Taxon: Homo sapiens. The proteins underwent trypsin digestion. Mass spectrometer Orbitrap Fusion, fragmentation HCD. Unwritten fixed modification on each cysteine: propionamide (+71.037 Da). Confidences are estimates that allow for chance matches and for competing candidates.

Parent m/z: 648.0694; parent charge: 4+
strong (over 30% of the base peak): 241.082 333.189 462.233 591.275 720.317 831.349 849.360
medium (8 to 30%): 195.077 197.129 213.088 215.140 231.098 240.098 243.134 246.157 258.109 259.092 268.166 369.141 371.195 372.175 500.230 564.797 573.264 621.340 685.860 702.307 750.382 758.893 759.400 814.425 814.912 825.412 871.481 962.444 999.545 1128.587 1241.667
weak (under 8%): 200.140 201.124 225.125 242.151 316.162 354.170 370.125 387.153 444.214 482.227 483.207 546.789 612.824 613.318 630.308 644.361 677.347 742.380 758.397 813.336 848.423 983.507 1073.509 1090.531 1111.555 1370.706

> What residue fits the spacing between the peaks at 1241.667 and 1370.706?
The separation is 129.039, consistent with glutamate (E) at residue mass 129.043.

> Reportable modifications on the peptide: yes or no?
No.

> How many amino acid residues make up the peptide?
Number of residues: 21.

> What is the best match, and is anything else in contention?
KKMQQNIQELEEQLEEEESAR
Reliability: 99%

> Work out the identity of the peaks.
246.157 [y2], 333.189 [y3], 462.233 [y4], 591.275 [y5], 720.317 [y6], 849.360 [y7], 962.444 [y8], 644.361 [b5], 758.397 [b6], 871.481 [b7], 999.545 [b8], 1128.587 [b9], 564.797 [b9^2], 1241.667 [b10], 621.340 [b10^2], 1370.706 [b11], 685.860 [b11^2], 750.382 [b12^2], 316.162 [y3-NH3], 573.264 [y5-H2O], 702.307 [y6-H2O], 831.349 [y7-H2O], 1111.555 [b9-NH3], 612.824 [b10-NH3^2], 677.347 [b11-NH3^2], 215.140 [internal-EL-CO], 225.125 [internal-EL-H2O], 231.098 [internal-EE-CO], 240.098 [internal-QE-H2O], 241.082 [internal-EE-H2O], 242.151 [internal-IQ], 243.134 [internal-EL], 258.109 [internal-QE], 259.092 [internal-EE], 354.170 [internal-ELE-H2O], 369.141 [internal-EEQ-H2O], 371.195 [internal-IQE], 372.175 [internal-ELE], 387.153 [internal-EEQ]

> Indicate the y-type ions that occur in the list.
y2, y3, y4, y5, y6, y7 and y8.